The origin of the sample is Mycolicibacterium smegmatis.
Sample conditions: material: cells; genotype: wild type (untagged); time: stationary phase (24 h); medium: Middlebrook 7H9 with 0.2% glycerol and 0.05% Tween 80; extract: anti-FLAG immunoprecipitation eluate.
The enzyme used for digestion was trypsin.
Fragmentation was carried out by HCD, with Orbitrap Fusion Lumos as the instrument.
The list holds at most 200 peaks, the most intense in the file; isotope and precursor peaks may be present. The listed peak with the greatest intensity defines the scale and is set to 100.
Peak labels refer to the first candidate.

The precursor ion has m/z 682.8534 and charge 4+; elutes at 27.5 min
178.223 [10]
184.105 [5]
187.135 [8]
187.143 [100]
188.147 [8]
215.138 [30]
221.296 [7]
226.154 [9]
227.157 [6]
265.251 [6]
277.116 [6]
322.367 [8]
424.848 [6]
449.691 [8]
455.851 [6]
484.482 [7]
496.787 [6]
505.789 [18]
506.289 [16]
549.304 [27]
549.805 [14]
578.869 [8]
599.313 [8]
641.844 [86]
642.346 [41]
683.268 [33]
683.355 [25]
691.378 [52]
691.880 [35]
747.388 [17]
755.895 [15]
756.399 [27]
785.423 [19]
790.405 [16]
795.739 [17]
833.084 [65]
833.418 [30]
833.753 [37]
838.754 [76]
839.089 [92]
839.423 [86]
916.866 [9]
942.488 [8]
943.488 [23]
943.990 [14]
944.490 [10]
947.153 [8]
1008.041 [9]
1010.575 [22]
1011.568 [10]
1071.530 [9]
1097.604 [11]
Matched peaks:
y8+	785.423
y10+ +PK	1010.575
y10++	505.789
y11+ +S	1097.604
y11++	549.304
y13++ +GQ	641.844
y14++ +V	691.378
y15++ +E	755.895
y18++ +VEF	943.488
y22+++	795.739
y23+++ +E	838.754
b2+ +TL	215.138
b8+	942.488
b9+ +E	1071.530
y10-H2O++	496.787
y15-NH3++	747.388
a2+	187.143
int PK	226.154
int EF	277.116
a2+ isotope	188.147
y10++ isotope	506.289
y11++ isotope	549.805
y13++ isotope	642.346
y14++ isotope	691.880
y15++ isotope	756.399
y23+++ isotope	839.089
y23+++ 2nd isotope	839.423
y18++ isotope	943.990
y18++ 2nd isotope	944.490
Match: TLEENQKVEFEVGQSPKGPQATGVR, 90%
Elemental formula: C117H190N34O41
Calculated mass: 2727.3828 Da
Intensity explained: 73%
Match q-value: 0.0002
Order not fixed by the main ion series: T1-L2, E4-K7, G13-Q14, P16-K17, G18-R25